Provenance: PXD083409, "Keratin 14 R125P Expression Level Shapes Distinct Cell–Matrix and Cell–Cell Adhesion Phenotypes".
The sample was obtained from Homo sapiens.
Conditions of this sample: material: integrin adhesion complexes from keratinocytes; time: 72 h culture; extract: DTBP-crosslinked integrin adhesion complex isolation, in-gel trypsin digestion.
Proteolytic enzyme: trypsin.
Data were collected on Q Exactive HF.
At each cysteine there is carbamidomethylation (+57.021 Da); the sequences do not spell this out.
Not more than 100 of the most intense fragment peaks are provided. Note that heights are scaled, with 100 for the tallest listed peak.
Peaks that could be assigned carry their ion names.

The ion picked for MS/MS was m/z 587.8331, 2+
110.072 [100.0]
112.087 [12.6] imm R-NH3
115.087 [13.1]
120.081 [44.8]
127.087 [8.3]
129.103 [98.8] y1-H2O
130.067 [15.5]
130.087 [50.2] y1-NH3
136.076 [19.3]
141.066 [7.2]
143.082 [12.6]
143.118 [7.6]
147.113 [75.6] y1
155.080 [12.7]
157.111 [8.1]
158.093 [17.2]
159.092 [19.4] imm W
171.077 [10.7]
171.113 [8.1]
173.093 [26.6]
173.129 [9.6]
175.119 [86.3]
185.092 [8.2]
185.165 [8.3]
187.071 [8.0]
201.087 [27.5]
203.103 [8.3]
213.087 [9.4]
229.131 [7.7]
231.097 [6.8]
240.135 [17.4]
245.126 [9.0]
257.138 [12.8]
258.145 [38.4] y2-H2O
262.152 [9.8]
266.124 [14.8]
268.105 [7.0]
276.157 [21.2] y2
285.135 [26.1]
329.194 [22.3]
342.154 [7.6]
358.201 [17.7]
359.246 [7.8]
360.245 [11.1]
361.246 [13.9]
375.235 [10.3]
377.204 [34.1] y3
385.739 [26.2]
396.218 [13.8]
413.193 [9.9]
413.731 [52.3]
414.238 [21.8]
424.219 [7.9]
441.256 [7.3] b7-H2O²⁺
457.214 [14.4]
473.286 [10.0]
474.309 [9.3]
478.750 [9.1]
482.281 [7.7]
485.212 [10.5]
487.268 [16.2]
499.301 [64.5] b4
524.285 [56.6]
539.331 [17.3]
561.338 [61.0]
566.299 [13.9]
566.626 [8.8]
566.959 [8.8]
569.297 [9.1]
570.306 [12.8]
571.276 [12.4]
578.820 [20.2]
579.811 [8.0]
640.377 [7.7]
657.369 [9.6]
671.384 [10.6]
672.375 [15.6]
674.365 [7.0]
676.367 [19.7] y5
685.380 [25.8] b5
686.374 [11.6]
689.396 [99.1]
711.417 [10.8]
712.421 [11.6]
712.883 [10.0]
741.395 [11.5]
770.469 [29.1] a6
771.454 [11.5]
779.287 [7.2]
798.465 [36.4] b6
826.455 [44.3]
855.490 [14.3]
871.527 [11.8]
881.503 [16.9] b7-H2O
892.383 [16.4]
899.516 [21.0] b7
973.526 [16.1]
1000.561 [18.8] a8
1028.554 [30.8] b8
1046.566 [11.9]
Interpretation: RKVDWLTEK (near certain, 99%)
Mods: none; Chemical formula: C53H87N15O15; Calculated mass: 1173.6506 Da; Backbone bonds with an ion: 5 of 8; Precursor neutral mass: 1173.652 Da